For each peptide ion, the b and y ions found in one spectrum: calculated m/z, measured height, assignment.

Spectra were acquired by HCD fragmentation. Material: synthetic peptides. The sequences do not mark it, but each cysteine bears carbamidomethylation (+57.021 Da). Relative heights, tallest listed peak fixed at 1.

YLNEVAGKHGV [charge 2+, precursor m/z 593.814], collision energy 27
(118.086 0.007) y1
(175.108 0.042) y2
(277.155 0.422) b2
(312.167 0.300) y3
(391.198 0.222) b3
(398.719 0.016) y8++
(438.235 0.019) b8++
(440.262 0.047) y4
(455.741 0.535) y9++
(497.283 0.313) y5
(506.764 0.073) b9++
(512.283 0.297) y10++
(520.240 0.257) b4
(535.275 0.086) b10++
(568.320 0.796) y6
(619.309 0.081) b5
(667.389 0.530) y7
(690.346 0.039) b6
(796.431 0.294) y8
(875.462 0.041) b8
(910.474 1.000) y9
(1023.558 0.076) y10

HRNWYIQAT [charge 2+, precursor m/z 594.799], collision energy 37
(120.066 0.569) y1
(191.103 0.073) y2
(294.167 0.122) b2
(297.648 0.295) b4++
(379.180 0.622) b5++
(408.210 0.098) b3
(435.722 0.193) b6++
(499.751 0.125) b7++
(594.290 0.310) b4
(757.353 1.000) b5
(870.437 0.487) b6
(998.495 0.094) b7

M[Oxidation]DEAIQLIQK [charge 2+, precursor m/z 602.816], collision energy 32
(147.113 0.303) y1
(263.070 1.000) b2
(275.171 0.533) y2
(315.203 0.004) y5++
(371.745 0.017) y6++
(388.255 0.448) y3
(392.112 0.721) b3
(463.149 0.478) b4
(501.340 0.416) y4
(576.233 0.112) b5
(629.398 0.564) y5
(704.292 0.089) b6
(742.482 0.520) y6
(813.519 0.574) y7
(817.376 0.088) b7
(930.460 0.016) b8
(942.562 0.258) y8
(1057.589 0.150) y9